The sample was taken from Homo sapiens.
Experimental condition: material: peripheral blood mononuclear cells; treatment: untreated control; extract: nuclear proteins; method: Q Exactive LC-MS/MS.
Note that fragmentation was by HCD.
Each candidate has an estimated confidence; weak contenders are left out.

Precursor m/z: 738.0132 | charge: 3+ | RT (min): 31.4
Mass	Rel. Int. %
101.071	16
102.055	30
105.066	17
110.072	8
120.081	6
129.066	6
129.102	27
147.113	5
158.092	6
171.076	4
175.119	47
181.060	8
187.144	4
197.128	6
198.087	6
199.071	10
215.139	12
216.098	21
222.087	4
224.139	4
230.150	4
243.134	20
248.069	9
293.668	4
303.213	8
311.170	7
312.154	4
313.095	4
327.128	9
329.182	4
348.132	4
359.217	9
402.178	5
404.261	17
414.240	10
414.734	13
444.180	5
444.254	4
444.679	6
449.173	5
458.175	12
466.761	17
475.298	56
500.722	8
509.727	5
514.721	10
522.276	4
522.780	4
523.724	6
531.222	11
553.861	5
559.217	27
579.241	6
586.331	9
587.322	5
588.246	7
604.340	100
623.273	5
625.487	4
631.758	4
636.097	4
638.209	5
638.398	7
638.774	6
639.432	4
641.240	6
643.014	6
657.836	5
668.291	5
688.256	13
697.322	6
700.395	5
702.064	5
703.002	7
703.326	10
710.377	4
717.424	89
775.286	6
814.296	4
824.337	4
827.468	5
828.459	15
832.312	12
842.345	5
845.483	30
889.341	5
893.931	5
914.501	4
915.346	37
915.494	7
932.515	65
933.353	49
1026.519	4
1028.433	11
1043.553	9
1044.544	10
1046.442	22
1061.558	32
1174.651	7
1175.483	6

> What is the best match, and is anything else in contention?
{"GSC[Carbamidomethyl]MVEESGTLESQLEATKR": "99%"}

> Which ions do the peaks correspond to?
m/z 101.071: immonium Q
m/z 102.055: immonium E
m/z 158.092: y1-NH3
m/z 175.119: y1
m/z 187.144: TL-CO internal
m/z 197.128: TL-H2O internal
m/z 198.087: SQ-H2O internal
m/z 215.139: TL internal
m/z 216.098: SQ internal
m/z 230.150: TK internal
m/z 243.134: LE internal
m/z 248.069: SC[Carbamidomethyl] internal
m/z 293.668: y5-H2O++
m/z 303.213: y2
m/z 311.170: SQL-H2O internal
m/z 329.182: SQL internal
m/z 359.217: y6++
m/z 404.261: y3
m/z 414.240: y7-H2O++
m/z 414.734: y7-NH3++
m/z 466.761: y8++
m/z 475.298: y4
m/z 522.276: y9-H2O++
m/z 522.780: y9-H2O++ M+1
m/z 586.331: y5-H2O
m/z 604.340: y5
m/z 700.395: y6-NH3
m/z 710.377: y13++
m/z 717.424: y6
m/z 827.468: y7-H2O
m/z 828.459: y7-NH3
m/z 845.483: y7
m/z 914.501: y8-H2O
m/z 915.494: y8-NH3
m/z 932.515: y8
m/z 1043.553: y9-H2O
m/z 1061.558: y9
m/z 1174.651: y10